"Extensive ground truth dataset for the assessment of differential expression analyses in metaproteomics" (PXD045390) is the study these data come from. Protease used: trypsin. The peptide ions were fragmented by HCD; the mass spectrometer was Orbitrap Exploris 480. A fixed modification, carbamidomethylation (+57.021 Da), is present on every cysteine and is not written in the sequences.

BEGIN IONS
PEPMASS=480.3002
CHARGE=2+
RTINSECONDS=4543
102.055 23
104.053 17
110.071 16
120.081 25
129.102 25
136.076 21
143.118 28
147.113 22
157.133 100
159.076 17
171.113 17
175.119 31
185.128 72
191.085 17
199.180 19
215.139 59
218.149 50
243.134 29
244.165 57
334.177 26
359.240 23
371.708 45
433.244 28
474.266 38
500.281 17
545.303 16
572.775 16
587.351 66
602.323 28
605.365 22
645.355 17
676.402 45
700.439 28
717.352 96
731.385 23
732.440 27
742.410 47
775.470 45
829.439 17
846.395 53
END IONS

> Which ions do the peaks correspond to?
147.113 y1, 244.165 y2, 605.365 y5, 676.402 y6, 775.470 y7, 185.128 b2, 129.102 y1-H2O, 157.133 a2, 334.177 int VAY, 433.244 int VAYV, 136.076 Imm-Y

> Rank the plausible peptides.
* ALVAYVVPK	near certain
Probable second peptide in the scan: TGTIIDAIR, charge 2, m/z 480.28; its peaks: 159.076 b2, 175.119 y1, 359.240 y3, 474.266 y4, 587.351 y5, 700.439 y6